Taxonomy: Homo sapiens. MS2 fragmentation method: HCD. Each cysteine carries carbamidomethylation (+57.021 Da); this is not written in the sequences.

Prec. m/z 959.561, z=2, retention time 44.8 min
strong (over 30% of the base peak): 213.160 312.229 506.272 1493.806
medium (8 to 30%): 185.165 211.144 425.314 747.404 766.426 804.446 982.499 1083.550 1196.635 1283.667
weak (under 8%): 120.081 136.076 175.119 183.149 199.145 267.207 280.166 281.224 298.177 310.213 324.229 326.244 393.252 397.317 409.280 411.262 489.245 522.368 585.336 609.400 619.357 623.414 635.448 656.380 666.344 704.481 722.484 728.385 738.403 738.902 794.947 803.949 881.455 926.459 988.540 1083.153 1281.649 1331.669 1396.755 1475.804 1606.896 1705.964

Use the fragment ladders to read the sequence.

The 2+ precursor at m/z 959.561 corresponds to a neutral mass of 1917.107 Da.

y ions in order from the C-terminus, measured from water plus a proton (19.018):
y1 175.119: +156.101 = R
y? 506.272: +331.153 = a gap of unknown composition
y? 619.357: +113.085 = L/I
y? 766.426: +147.069 = F
y? 881.455: +115.029 = D
y? 982.499: +101.044 = T
y? 1083.550: +101.051 = T
y? 1196.635: +113.085 = L/I
y? 1283.667: +87.032 = S
y? 1396.755: +113.088 = L/I
y? 1493.806: +97.051 = P
y? 1606.896: +113.090 = L/I
y? 1705.964: +99.068 = V
Interval from the last y ion to the full peptide (MH+): 212.15 = possibly L/I + V (order not shown)

Start at 1.007 (a proton) and follow the b series from the N-terminus:
b2 213.160: +212.153 = possibly L/I + V (order not shown)
b3 312.229: +99.069 = V
b4 425.314: +113.085 = L/I
b5 522.368: +97.054 = P
b6 635.448: +113.080 = L/I
b7 722.484: +87.036 = S

So far the sequence reads [212.153 Da]VLPLSLTTDFL[331.153 Da]R, with masses in place of the unread parts. Read L as L or I.

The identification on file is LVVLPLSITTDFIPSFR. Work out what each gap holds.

Gap 212.153 -> LV (212.152)
Gap 331.153 -> PSF (331.153)
Its calculated mass is 1917.098 Da, and the precursor gives 1917.107.

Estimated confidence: 0.90
Peak assignments:
175.119	y1
506.272	y4
619.357	y5
766.426	y6
881.455	y7
982.499	y8
1083.550	y9
1196.635	y10
1283.667	y11
1396.755	y12
1493.806	y13
747.404	y13^2
1606.896	y14
803.949	y14^2
1705.964	y15
213.160	b2
312.229	b3
425.314	b4
522.368	b5
635.448	b6
722.484	b7
489.245	y4-NH3
1475.804	y13-H2O
738.403	y13-H2O^2
794.947	y14-H2O^2
185.165	a2
397.317	a4
183.149	int(LP-CO)
199.145	int(VV)
211.144	int(LP)
280.166	int(PLS-H2O)
298.177	int(PLS)
310.213	int(VLP)
324.229	int(LPL)
409.280	int(VVLP)
411.262	int(LPLS)
120.081	immonium F
804.446	y14^2 13C